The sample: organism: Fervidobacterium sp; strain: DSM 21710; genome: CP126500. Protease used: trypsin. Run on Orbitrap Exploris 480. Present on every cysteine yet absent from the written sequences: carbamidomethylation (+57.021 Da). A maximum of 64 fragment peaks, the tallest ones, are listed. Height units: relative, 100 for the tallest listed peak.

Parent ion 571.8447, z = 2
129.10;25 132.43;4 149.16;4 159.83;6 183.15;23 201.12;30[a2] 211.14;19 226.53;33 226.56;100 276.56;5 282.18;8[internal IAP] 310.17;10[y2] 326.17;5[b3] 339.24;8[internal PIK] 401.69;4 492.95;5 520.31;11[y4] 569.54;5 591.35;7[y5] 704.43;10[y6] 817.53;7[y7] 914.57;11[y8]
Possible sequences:
1) DLPIIAPIKY (99%)
Formula: C56H91N11O14
Intensity explained: 31%
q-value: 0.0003
Precursor neutral mass: 1141.675 Da
Residues the ladder does not order: D1-L2, P7-I8, K9-Y10